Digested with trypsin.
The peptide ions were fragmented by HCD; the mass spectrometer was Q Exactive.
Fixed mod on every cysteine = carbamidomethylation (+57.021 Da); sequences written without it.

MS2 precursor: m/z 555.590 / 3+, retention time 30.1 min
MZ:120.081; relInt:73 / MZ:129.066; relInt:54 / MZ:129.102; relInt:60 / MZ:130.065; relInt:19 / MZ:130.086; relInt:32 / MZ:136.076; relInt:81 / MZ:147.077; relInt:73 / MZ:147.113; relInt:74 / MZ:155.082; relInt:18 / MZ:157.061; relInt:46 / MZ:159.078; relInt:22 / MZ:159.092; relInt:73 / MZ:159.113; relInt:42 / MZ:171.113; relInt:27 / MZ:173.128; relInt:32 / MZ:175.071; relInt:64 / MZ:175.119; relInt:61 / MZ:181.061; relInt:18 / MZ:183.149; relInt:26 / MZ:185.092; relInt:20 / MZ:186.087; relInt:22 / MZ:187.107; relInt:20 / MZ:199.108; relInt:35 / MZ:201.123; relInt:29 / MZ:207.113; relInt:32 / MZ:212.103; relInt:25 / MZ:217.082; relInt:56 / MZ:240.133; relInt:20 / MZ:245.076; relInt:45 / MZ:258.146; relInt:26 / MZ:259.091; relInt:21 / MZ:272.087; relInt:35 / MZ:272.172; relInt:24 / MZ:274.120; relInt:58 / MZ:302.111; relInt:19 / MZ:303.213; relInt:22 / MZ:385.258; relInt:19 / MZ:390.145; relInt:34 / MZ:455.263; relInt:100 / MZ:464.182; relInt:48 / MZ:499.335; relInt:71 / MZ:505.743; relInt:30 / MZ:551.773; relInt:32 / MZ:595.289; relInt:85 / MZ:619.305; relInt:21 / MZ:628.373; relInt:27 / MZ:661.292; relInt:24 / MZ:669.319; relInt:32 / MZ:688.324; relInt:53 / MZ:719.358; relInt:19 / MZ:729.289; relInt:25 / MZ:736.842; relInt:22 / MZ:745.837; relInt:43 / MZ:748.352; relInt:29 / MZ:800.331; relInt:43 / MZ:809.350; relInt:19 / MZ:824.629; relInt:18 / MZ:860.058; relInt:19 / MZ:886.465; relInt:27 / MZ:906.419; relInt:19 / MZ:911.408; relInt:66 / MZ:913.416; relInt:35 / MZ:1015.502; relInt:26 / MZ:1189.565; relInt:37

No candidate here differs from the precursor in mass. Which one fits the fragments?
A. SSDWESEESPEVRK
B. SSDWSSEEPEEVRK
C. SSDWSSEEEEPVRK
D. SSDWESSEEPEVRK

Option C, SSDWSSEEEEPVRK.

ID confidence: 0.99
Annotation: {"y1-H2O+": 129.102, "y1-NH3+": 130.086, "a2+": 147.077, "y1+": 147.113, "b2-H2O+": 157.061, "imm W": 159.092, "b2+": 175.071, "b3-H2O+": 272.087, "y2+": 303.213, "y3-NH3+": 385.258, "y4+": 499.335, "y9++": 551.773, "y10++": 595.289, "y5+": 628.373, "y11++": 688.324, "y12-H2O++": 736.842, "y12++": 745.837, "y7+": 886.465, "y8+": 1015.502, "y10+": 1189.565}